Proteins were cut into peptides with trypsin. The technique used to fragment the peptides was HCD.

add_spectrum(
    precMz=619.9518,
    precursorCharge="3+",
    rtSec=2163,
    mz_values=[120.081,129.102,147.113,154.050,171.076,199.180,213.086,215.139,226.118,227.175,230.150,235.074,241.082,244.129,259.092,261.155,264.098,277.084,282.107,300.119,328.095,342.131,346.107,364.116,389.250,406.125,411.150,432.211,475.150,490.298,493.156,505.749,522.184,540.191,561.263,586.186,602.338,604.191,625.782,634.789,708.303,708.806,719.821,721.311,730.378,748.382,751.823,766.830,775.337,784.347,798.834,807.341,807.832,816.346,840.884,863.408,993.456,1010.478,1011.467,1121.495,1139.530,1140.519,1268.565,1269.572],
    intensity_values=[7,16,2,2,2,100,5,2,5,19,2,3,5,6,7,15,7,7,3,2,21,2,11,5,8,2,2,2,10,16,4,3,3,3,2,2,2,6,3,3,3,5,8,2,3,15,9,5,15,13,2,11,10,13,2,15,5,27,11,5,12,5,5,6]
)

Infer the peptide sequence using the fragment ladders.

Converting the precursor at m/z 619.9518 (3+) to neutral mass gives 1856.834 Da.

Beginning at water plus a proton (19.018), read the y ions from the C-terminus:
y1 147.113: +128.095 = K
y2 261.155: +114.042 = N
y3 389.250: +128.095 = K
y4 490.298: +101.048 = T
y6 748.382: +258.084 = tentatively E + E
y7 863.408: +115.026 = D
y8 1010.478: +147.070 = F
y9 1139.530: +129.052 = E
y10 1268.565: +129.035 = E
Step from the final y ion to the whole peptide (MH+): 589.28 = a gap of unknown composition

These steps get as far as (589.28 Da)EEFD(258.084 Da)TKNK, leaving the gaps open.

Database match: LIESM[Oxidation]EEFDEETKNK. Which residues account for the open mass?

Gap 589.28 -> LIESM[Oxidation] (589.278)
Gap 258.084 -> EE (258.085)
The whole peptide comes to 1856.835 Da, against 1856.834 measured.

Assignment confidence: 99%
Fragment annotation: {"120.08": "F immonium", "129.10": "y1-18", "147.11": "y1", "199.18": "a2", "227.18": "b2", "230.15": "int. TK", "235.07": "int. SM[Oxidation]", "241.08": "int. EE-18", "244.13": "y2-17", "259.09": "int. EE", "261.16": "y2", "277.08": "int. M[Oxidation]E", "346.11": "int. ESM[Oxidation]-18", "364.12": "int. ESM[Oxidation]", "389.25": "y3", "406.13": "int. M[Oxidation]EE", "432.21": "y7^2+", "490.30": "y4", "493.16": "int. ESM[Oxidation]E", "505.75": "y8^2+", "561.26": "y9-18^2+", "625.78": "y10-18^2+", "634.79": "y10^2+", "708.30": "y11^2+", "708.81": "y11^2+ M+1", "719.82": "y12-64^2+", "730.38": "y6-18", "748.38": "y6", "751.82": "y12^2+", "784.35": "y13-64^2+", "807.34": "y13-18^2+", "807.83": "y13-17^2+", "816.35": "y13^2+", "863.41": "y7", "993.46": "y8-17", "1010.48": "y8", "1121.50": "y9-18", "1139.53": "y9", "1268.57": "y10", "1269.57": "y10 M+1"}